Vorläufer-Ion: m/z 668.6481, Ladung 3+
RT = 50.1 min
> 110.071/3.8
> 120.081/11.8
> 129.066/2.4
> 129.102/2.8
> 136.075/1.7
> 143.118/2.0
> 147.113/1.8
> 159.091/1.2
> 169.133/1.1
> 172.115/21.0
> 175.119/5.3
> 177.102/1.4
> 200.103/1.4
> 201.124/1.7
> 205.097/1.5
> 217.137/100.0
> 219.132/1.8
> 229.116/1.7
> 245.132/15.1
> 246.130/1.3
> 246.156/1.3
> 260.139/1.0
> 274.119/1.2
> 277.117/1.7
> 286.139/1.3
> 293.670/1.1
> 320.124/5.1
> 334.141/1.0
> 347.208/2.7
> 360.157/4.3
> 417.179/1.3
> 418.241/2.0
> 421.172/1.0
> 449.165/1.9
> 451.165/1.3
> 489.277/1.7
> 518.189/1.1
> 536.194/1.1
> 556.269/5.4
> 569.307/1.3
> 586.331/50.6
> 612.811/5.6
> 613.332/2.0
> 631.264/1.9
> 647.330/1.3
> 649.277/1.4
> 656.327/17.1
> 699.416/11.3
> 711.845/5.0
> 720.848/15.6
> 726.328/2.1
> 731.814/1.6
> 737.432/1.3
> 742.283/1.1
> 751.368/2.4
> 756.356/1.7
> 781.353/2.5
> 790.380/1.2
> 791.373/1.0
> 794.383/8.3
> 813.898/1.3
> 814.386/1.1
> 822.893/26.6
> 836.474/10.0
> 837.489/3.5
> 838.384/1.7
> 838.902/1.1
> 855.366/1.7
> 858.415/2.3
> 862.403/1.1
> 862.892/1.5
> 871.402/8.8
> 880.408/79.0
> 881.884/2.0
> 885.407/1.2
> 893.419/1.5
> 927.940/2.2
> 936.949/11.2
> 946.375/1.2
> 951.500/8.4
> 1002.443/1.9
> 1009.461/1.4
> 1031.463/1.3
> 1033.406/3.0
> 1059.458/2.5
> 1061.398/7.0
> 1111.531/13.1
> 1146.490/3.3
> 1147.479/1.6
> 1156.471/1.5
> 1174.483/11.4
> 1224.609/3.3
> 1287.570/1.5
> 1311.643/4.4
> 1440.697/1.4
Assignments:
  175.12 y1 +R
  246.16 y2 +A
  418.24 y4 +AT
  489.28 y5 +A
  586.33 y6 +P
  293.67 y6^2
  699.42 y7 +L
  836.47 y8 +H
  951.50 y9 +D
  1111.53 y10 +C[Carbamidomethyl]
  556.27 y10^2
  1224.61 y11 +L
  612.81 y11^2
  1311.64 y12 +S
  656.33 y12^2
  1440.70 y13 +E
  720.85 y13^2
  794.38 y14^2 +F
  822.89 y15^2 +G
  880.41 y16^2 +D
  936.95 y17^2 +I
  245.13 b2 +MI
  360.16 b3 +D
  417.18 b4 +G
  569.31 y6-17
  711.85 y13-18^2
  814.39 y15-17^2
  871.40 y16-18^2
  927.94 y17-18^2
  217.14 a2
  177.10 int GF-28
  201.12 int SL
  205.10 int GF
  229.12 int ID
  277.12 int FE
  286.14 int IDG
  320.12 int DGF
  334.14 int GFE
  421.17 int GFES
  449.17 int DGFE
  110.07 Imm-H
  120.08 Imm-F
Proposed peptide: MIDGFESLC[Carbamidomethyl]DHLPAATAR (99%)
Elemental formula: C85H134N24O28S2; Calculated mass: 2002.9241 Da; Mass error: -0.8 ppm; Matched intensity: 79%; Bond coverage: 16 of 17; Order not shown by the fragments: A15-T16

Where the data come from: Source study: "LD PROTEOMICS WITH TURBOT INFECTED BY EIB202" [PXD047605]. Source organism: Scophthalmus maximus. Conditions of this sample: material: liver lipid droplets; time: 48 hours post-injection; treatment: PBS injection (control). The enzyme used for digestion was trypsin. Recorded with HCD fragmentation (instrument: Q Exactive HF).